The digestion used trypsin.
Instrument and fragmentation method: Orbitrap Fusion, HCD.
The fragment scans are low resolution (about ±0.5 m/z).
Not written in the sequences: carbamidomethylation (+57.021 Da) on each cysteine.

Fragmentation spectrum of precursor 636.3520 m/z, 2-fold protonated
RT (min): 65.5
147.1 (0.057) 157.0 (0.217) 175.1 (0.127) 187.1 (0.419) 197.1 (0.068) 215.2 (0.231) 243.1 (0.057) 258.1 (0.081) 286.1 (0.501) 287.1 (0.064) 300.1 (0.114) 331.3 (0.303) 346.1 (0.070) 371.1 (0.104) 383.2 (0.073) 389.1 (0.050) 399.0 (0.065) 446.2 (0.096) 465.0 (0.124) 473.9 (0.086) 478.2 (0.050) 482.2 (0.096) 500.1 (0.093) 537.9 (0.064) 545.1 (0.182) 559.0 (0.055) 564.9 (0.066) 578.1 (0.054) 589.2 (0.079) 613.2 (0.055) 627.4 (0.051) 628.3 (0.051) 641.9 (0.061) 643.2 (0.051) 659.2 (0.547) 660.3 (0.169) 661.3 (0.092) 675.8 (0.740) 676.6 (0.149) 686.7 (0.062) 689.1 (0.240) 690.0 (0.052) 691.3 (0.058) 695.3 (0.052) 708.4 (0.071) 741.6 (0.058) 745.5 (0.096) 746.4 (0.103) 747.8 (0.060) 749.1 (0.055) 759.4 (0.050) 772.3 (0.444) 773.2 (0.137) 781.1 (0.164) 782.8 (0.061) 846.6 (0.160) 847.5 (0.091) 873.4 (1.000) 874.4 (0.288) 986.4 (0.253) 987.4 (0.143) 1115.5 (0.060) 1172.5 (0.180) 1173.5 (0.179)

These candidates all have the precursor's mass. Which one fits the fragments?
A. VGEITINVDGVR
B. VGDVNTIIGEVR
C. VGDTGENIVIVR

Candidate A.

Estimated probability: 99%
Marked peaks: 175.1 (y1); 331.3 (y3); 446.2 (y4); 545.1 (y5); 659.2 (y6); 772.3 (y7); 873.4 (y8); 986.4 (y9); 1115.5 (y10); 1172.5 (y11); 157.0 (b2); 286.1 (b3); 399.0 (b4); 500.1 (b5); 613.2 (b6); 482.2 (b5-H2O); 258.1 (a3); 371.1 (a4); 627.4 (prec-H2O 2+); 660.3 (y6 isotope); 773.2 (y7 isotope); 874.4 (y8 isotope); 987.4 (y9 isotope)